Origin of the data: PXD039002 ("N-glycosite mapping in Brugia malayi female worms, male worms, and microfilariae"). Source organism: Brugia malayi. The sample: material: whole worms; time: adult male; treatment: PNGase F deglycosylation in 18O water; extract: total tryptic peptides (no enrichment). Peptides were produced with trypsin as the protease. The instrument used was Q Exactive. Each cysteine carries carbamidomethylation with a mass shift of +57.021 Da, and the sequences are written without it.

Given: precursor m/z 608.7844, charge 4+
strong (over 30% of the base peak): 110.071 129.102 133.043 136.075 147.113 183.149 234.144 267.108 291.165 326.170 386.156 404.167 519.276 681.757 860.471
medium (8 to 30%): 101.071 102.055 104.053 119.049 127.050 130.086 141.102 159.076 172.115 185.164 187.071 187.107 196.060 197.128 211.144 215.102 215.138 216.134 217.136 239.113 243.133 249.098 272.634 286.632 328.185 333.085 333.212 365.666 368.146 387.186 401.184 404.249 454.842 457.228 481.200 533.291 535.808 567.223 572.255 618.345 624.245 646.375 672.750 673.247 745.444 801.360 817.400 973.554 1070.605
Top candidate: HEHPATGACGDNDPIDVIEIGSK (prob. 0.99)
Chemical formula: C101H158N30O38S | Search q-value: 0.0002 | From protein: inorganic diphosphatase (bma-pyp-1, A0A0H5S079) | Organism: Brugia malayi | Precursor neutral mass: 2431.108 Da | Stretches of unproven order: H1-E2, P4-A5, T6-G7, G10-D11
Peak assignments: y1+ at 147.113; y2+ at 234.144; y3+ at 291.165; y4+ at 404.249; y5+ at 533.291; y6+ at 646.375; y7+ at 745.444; y8+ at 860.471; y9+ at 973.554; y10+ at 1070.605; y10++ at 535.808; b2+ at 267.108; b3+ at 404.167; b5+ at 572.255; b5++ at 286.632; b7++ at 365.666; b8+ at 801.360; b8++ at 401.184; b9++ at 481.200; b11++ at 567.223; b12++ at 624.245; b13++ at 681.757; b13+++ at 454.842; y1-H2O+ at 129.102; y1-NH3+ at 130.086; y2-H2O+ at 216.134; b2-H2O+ at 249.098; b3-H2O+ at 386.156; b13-H2O++ at 672.750; b13-NH3++ at 673.247; a2+ at 239.113; internal TG at 159.076; internal PI-CO at 183.149; internal DV-CO at 187.107; internal PI at 211.144; internal DV at 215.102; internal IE-CO at 215.138; internal IE at 243.133; internal DPI at 326.170; internal IDV at 328.185; internal CGD at 333.085; internal EIGS at 387.186; internal DVIE at 457.228; Imm-E at 102.055; Imm-H at 110.071; Imm-C(cam) at 133.043